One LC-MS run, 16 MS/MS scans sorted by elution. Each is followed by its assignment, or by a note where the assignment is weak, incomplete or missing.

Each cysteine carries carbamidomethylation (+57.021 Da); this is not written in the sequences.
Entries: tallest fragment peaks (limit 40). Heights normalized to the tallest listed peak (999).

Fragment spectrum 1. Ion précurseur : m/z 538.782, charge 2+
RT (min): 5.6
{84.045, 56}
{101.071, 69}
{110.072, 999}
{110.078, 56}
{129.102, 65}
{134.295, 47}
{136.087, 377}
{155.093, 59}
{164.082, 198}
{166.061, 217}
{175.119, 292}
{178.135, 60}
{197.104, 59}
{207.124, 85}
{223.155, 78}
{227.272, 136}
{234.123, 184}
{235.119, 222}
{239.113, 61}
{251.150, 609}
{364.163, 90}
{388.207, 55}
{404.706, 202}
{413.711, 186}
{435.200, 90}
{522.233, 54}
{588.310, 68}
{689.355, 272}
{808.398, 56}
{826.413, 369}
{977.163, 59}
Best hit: LHHTALNDR (secure)
Elemental formula: C45H73N17O14
Calculated mass: 1075.5523 Da
Explained intensity: 60%
Bonds covered: 4 of 8
Peak labels:
- imm H, 110.072
- y(1), 175.119
- a(2), 223.155
- HT internal, 239.113
- b(2), 251.150
- b(3), 388.207
- y(7)-H2O++, 404.706
- y(7)++, 413.711
- y(5), 588.310
- y(6), 689.355
- y(7)-H2O, 808.398
- y(7), 826.413

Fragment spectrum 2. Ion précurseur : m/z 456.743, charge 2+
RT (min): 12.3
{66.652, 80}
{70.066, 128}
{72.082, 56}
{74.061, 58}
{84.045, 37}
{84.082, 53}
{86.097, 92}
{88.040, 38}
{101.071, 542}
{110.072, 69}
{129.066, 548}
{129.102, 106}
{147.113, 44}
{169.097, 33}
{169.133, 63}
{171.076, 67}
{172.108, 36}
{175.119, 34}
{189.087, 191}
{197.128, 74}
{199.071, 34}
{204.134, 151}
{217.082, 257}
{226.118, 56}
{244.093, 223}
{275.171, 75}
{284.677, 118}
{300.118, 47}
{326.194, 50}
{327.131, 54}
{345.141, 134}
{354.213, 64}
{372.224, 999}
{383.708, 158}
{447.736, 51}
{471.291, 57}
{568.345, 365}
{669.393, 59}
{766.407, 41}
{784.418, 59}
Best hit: GADTPVPAGK (secure)
Elemental formula: C39H65N11O14
Calculated mass: 911.4712 Da
Explained intensity: 91%
Bonds covered: 8 of 9
Peak labels:
- imm P, 70.066
- imm V, 72.082
- imm T, 74.061
- imm K-NH3, 84.082
- imm D, 88.040
- a(2), 101.071
- b(2), 129.066
- y(1)-H2O, 129.102
- y(1), 147.113
- PA internal, 169.097
- PV-CO internal, 169.133
- DT-CO internal, 189.087
- PV internal, 197.128
- DT-H2O internal, 199.071
- y(2), 204.134
- DT internal, 217.082
- PAG internal, 226.118
- b(3), 244.093
- y(3), 275.171
- y(6)++, 284.677
- y(7)-H2O++, 326.194
- b(4)-H2O, 327.131
- b(4), 345.141
- y(4)-H2O, 354.213
- y(4), 372.224
- y(8)-H2O++, 383.708
- p-H2O++, 447.736
- y(5), 471.291
- y(6), 568.345
- y(7), 669.393
- y(8)-H2O, 766.407
- y(8), 784.418

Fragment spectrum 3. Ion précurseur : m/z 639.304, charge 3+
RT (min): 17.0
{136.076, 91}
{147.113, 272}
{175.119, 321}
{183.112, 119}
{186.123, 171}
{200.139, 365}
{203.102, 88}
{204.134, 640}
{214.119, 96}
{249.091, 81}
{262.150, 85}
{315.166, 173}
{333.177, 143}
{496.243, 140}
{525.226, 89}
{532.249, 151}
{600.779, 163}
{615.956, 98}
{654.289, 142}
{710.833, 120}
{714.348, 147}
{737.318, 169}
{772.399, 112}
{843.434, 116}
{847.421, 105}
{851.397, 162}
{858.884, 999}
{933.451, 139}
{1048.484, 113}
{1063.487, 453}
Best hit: AKGSVSADHPDHAFYEGK (secure)
Elemental formula: C84H122N24O28
Calculated mass: 1914.8860 Da
Explained intensity: 78%
Bonds covered: 10 of 17
Peak labels:
- imm Y, 136.076
- y(1), 147.113
- b(2)-NH3, 183.112
- y(2)-H2O, 186.123
- b(2), 200.139
- y(2), 204.134
- y(3)-H2O, 315.166
- y(3), 333.177
- y(4), 496.243
- y(9)++, 532.249
- y(10)++, 600.779
- b(14)++, 710.833
- y(6), 714.348
- y(13)++, 737.318
- y(7), 851.397
- y(16)++, 858.884
- b(10)-NH3, 933.451
- b(11)-NH3, 1048.484
- y(9), 1063.487

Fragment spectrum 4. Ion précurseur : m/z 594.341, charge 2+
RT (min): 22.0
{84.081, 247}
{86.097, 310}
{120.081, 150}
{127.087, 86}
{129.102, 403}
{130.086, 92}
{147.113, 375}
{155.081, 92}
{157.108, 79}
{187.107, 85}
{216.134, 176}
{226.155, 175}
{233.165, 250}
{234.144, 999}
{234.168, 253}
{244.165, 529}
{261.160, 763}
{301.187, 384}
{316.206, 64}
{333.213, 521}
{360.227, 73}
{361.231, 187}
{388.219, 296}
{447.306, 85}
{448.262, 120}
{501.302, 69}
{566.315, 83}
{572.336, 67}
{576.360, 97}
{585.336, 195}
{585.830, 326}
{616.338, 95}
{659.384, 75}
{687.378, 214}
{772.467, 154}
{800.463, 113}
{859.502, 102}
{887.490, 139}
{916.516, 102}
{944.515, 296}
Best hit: RTGSTLALSGPK (secure)
Elemental formula: C50H90N16O17
Calculated mass: 1186.6670 Da
Explained intensity: 53%
Bonds covered: 6 of 11
Peak labels:
- imm K-NH3, 84.081
- imm L/I, 86.097
- y(1)-H2O, 129.102
- y(1)-NH3, 130.086
- y(1), 147.113
- y(2)-H2O, 226.155
- y(2), 244.165
- y(3), 301.187
- y(4), 388.219
- y(5), 501.302
- y(6), 572.336
- p-H2O++, 585.336
- p-NH3++, 585.830
- b(6), 616.338
- a(7), 659.384
- b(7), 687.378
- a(8), 772.467
- b(8), 800.463
- a(9), 859.502
- b(9), 887.490
- a(10), 916.516
- b(10), 944.515

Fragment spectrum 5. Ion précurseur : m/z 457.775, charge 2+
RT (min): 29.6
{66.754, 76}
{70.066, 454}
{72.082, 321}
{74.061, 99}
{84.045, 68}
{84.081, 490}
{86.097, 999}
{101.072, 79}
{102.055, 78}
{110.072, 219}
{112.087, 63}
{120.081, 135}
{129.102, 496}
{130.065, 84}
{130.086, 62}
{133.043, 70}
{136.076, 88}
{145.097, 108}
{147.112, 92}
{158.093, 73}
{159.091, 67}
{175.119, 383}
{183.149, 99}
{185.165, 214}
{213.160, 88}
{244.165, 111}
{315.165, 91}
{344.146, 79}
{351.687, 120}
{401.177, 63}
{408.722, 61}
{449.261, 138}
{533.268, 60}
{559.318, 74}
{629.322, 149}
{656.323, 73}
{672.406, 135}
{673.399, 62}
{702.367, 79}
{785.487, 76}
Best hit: REDLLLR (uncertain); ELLRVER (outside chance)
More than one sequence is compatible with the scan.
Peak labels (top candidate):
- imm E-H2O, 84.045
- imm L/I, 86.097
- imm E, 102.055
- imm R-NH3, 112.087
- y(1)-NH3, 158.093
- y(1), 175.119
- b(3), 401.177
- p-NH3++, 449.261

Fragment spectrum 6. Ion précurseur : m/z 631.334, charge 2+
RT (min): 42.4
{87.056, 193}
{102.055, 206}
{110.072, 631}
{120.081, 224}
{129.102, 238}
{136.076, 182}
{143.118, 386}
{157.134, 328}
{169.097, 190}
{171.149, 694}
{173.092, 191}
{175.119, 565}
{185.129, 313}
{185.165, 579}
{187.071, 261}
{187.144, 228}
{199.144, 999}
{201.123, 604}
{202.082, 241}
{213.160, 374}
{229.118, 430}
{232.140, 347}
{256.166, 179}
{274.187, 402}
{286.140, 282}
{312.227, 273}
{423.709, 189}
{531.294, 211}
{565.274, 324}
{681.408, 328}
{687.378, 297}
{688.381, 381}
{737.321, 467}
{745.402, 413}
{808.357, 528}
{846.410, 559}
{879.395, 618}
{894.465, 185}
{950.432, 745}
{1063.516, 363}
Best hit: VVIAAAGDEGGFR (secure)
Elemental formula: C55H88N16O18
Calculated mass: 1260.6463 Da
Explained intensity: 41%
Bonds covered: 7 of 12
Peak labels:
- imm E, 102.055
- imm F, 120.081
- a(2), 171.149
- y(1), 175.119
- b(2), 199.144
- IAA internal, 256.166
- b(3), 312.227
- y(5), 565.274
- y(7), 737.321
- y(8), 808.357
- y(9), 879.395
- y(10), 950.432
- y(11), 1063.516

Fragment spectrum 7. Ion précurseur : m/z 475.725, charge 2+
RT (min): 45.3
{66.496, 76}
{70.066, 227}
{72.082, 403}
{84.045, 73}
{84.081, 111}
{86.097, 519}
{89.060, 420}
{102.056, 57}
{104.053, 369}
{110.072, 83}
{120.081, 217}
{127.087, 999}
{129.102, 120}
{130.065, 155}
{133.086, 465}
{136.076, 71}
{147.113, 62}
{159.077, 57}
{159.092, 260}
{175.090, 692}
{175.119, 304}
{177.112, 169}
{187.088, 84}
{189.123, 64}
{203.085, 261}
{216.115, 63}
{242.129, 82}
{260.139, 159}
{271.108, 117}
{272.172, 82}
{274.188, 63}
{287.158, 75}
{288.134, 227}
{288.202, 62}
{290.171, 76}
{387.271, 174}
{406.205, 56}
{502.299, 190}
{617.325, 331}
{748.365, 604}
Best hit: AMMDDVLR (secure)
Elemental formula: C38H67N11O13S2
Calculated mass: 949.4361 Da
Explained intensity: 45%
Bonds covered: 6 of 7
Peak labels:
- imm V, 72.082
- imm L/I, 86.097
- imm M, 104.053
- a(2), 175.090
- y(1), 175.119
- b(2), 203.085
- y(2), 288.202
- y(3), 387.271
- y(4), 502.299
- y(5), 617.325
- y(6), 748.365

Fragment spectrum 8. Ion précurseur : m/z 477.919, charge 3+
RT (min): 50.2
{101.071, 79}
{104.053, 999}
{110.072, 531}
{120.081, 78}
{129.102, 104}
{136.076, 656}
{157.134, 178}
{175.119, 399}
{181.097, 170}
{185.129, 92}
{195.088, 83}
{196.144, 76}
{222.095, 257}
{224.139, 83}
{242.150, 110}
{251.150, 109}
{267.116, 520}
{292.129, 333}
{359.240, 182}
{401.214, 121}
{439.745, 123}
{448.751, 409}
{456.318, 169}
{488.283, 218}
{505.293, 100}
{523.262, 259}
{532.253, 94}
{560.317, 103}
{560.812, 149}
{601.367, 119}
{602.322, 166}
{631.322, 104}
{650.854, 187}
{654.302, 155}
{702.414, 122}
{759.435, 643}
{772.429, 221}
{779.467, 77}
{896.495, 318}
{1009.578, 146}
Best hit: MYQLHGTIEALR (secure)
Elemental formula: C63H102N18O18S
Calculated mass: 1430.7340 Da
Explained intensity: 76%
Bonds covered: 9 of 11
Peak labels:
- imm Q, 101.071
- imm M, 104.053
- imm H, 110.072
- imm Y, 136.076
- AL-CO internal, 157.134
- y(1), 175.119
- AL internal, 185.129
- HG internal, 195.088
- QL internal, 242.150
- LH internal, 251.150
- a(2), 267.116
- YQ internal, 292.129
- y(3), 359.240
- y(8)-H2O++, 439.745
- y(8)++, 448.751
- y(4), 488.283
- y(9)++, 505.293
- y(10)-H2O++, 560.317
- y(10)-NH3++, 560.812
- y(5), 601.367
- y(11)++, 650.854
- y(6), 702.414
- y(7), 759.435
- y(8), 896.495
- y(9), 1009.578
Apparently also in the isolation window: KLTIPPEMGYGAR, 3+, precursor 478.26. Ions: b(4) 456.318, y(5) 523.262, y(6) 654.302, b(7) 779.467

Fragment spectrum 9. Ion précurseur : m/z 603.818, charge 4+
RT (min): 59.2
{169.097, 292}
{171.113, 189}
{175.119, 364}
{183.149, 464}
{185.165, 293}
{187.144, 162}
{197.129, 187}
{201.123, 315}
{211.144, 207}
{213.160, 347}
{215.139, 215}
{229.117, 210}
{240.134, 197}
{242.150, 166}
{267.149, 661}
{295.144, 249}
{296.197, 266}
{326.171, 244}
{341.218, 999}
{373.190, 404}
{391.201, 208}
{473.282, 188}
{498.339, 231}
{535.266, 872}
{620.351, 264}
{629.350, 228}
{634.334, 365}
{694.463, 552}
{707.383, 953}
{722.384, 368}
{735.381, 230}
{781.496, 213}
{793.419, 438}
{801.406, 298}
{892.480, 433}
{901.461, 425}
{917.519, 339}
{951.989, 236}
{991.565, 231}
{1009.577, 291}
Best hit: APLDLTSLPRPSKDDATVGTMAR (probable)
Elemental formula: C102H174N30O35S
Calculated mass: 2411.2479 Da
Explained intensity: 24%
Bonds covered: 8 of 22
Peak labels:
- b(2), 169.097
- y(1), 175.119
- PLD internal, 326.171
- y(5), 535.266
- y(6), 634.334
- y(7), 735.381
- y(15)++, 801.406
- y(17)++, 901.461
- y(18)++, 951.989

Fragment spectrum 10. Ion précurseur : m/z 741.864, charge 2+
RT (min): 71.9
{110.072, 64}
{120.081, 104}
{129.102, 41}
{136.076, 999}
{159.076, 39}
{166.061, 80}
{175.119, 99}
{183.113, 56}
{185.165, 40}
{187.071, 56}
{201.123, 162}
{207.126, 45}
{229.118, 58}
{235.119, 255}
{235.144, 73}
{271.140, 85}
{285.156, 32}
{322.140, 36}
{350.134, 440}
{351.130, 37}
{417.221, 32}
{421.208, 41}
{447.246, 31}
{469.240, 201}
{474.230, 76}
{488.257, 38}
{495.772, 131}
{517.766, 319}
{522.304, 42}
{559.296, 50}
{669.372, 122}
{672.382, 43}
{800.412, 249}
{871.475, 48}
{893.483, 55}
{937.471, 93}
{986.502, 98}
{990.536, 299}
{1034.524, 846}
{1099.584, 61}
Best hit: ADYVPHMFAYLR (secure)
Elemental formula: C70H99N17O17S
Calculated mass: 1481.7126 Da
Explained intensity: 71%
Bonds covered: 8 of 11
Peak labels:
- imm H, 110.072
- imm F, 120.081
- imm Y, 136.076
- a(2), 159.076
- y(1), 175.119
- b(2), 187.071
- PH-CO internal, 207.126
- PH internal, 235.119
- a(3), 322.140
- b(3), 350.134
- y(7)++, 469.240
- y(8)++, 517.766
- y(4), 522.304
- y(5), 669.372
- y(6), 800.412
- y(7), 937.471
- y(8), 1034.524

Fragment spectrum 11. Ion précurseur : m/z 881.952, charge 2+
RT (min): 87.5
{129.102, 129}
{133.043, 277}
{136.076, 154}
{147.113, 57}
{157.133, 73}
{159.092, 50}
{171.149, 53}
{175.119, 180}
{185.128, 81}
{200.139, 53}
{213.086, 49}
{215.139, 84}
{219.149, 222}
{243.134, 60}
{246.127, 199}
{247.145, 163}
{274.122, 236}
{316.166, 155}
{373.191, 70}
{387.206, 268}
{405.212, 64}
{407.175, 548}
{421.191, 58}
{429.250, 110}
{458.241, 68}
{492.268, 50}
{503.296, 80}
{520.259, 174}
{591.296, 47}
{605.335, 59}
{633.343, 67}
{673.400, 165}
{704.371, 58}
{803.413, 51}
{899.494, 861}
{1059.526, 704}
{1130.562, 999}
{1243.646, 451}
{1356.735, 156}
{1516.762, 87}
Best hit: FVCLLACPEGLTNLR (secure)
Elemental formula: C77H127N21O22S2
Calculated mass: 1761.8906 Da
Explained intensity: 83%
Bonds covered: 9 of 14
Peak labels:
- imm C(cam), 133.043
- LA-CO internal, 157.133
- y(1), 175.119
- LA internal, 185.128
- LT internal, 215.139
- a(2), 219.149
- CL-CO internal, 246.127
- b(2), 247.145
- CL internal, 274.122
- VCL internal, 373.191
- CLL internal, 387.206
- b(3), 407.175
- CLLA internal, 458.241
- y(4), 503.296
- b(4), 520.259
- b(5), 633.343
- y(6), 673.400
- y(8), 899.494
- y(9), 1059.526
- y(10), 1130.562
- y(11), 1243.646
- y(12), 1356.735
- y(13), 1516.762

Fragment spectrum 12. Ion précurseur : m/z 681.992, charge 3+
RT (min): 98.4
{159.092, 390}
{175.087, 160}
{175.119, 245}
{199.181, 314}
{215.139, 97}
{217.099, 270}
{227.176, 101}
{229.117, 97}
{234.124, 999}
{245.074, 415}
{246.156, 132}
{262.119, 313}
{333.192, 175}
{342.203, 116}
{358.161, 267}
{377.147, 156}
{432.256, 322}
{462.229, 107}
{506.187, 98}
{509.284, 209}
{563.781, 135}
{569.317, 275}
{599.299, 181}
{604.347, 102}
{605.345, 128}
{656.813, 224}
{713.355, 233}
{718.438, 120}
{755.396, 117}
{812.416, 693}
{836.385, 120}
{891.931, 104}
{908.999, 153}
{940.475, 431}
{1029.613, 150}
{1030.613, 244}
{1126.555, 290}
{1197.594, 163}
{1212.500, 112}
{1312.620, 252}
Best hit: NFDELLDAWQGWHSVAR (probable)
Elemental formula: C93H130N26O27
Calculated mass: 2042.9599 Da
Explained intensity: 78%
Bonds covered: 14 of 16
Peak labels:
- imm W, 159.092
- y(1), 175.119
- LL-CO internal, 199.181
- LL internal, 227.176
- LD internal, 229.117
- a(2), 234.124
- DE internal, 245.074
- y(2), 246.156
- b(2), 262.119
- LLD internal, 342.203
- DEL internal, 358.161
- b(3), 377.147
- y(4), 432.256
- y(8)-NH3++, 462.229
- b(4), 506.187
- y(9)++, 563.781
- y(5), 569.317
- y(10)++, 599.299
- y(11)++, 656.813
- y(12)++, 713.355
- y(6), 755.396
- y(7), 812.416
- y(15)++, 891.931
- y(8), 940.475
- y(9), 1126.555
- y(10), 1197.594
- y(11), 1312.620

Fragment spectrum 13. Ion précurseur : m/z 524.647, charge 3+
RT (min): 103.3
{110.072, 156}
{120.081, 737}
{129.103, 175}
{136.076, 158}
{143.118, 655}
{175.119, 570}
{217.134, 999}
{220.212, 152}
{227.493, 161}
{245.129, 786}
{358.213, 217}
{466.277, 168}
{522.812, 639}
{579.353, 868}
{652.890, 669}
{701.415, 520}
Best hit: GLPFLLSALTEVRR (probable)
Elemental formula: C72H122N20O19
Calculated mass: 1570.9195 Da
Explained intensity: 87%
Bonds covered: 5 of 13
Peak labels:
- imm F, 120.081
- a(2), 143.118
- y(1), 175.119
- PF-CO internal, 217.134
- PF internal, 245.129
- LPF internal, 358.213
- y(9)++, 522.812
- y(10)++, 579.353
- y(11)++, 652.890
- y(12)++, 701.415

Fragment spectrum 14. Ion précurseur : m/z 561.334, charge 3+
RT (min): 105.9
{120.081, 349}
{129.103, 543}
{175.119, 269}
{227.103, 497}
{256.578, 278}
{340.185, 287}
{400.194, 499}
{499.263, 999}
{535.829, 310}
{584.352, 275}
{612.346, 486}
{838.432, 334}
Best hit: RAGDVIPEIVSVVLSK (probable)
Elemental formula: C75H132N20O23
Calculated mass: 1680.9774 Da
Explained intensity: 76%
Bonds covered: 3 of 15
Peak labels:
- y(1)-H2O, 129.103
- PE internal, 227.103
- IPE internal, 340.185
- b(4), 400.194
- b(5), 499.263
- y(10)++, 535.829
- a(6), 584.352
- b(6), 612.346

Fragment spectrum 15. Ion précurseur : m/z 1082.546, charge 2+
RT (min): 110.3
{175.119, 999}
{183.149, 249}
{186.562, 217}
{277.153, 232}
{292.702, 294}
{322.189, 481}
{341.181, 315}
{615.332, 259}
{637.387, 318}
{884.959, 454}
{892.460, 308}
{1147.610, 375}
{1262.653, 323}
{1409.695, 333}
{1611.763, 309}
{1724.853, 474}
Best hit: SGPVVLSDFDLAAAGAELEFR (probable)
Elemental formula: C97H150N24O32
Calculated mass: 2163.0848 Da
Explained intensity: 66%
Bonds covered: 9 of 20
Peak labels:
- y(1), 175.119
- y(2), 322.189
- b(4), 341.181
- y(8), 892.460
- y(11), 1147.610
- y(12), 1262.653
- y(13), 1409.695
- y(15), 1611.763
- y(16), 1724.853

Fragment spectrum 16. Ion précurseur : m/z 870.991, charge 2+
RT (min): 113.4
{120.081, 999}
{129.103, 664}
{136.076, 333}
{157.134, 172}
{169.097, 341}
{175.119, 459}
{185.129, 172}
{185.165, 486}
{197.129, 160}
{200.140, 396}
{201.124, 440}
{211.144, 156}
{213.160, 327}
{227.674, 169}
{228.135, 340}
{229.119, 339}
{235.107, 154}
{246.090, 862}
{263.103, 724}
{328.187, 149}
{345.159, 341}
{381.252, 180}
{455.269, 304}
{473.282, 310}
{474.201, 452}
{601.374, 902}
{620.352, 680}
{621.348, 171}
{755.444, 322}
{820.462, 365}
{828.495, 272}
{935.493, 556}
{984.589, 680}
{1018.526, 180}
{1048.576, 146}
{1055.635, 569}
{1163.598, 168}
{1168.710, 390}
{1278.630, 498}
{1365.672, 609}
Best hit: MNVEVLAGVNLPMLLK (secure)
Elemental formula: C78H137N19O21S2
Calculated mass: 1739.9678 Da
Explained intensity: 37%
Bonds covered: 8 of 15
Peak labels:
- y(1)-H2O, 129.103
- AGV internal, 228.135
- b(2), 246.090
- VEV internal, 328.187
- b(3), 345.159
- LPML internal, 455.269
- b(4), 474.201
- y(5), 601.374
- y(7), 828.495
- y(9), 984.589
- y(10), 1055.635
- y(11), 1168.710

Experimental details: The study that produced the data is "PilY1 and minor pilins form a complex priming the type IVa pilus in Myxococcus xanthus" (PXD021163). Sample species: Myxococcus xanthus DK 1622. Sample conditions: strain: DK1622 derivative. Protease: trypsin. These spectra were measured on Q Exactive.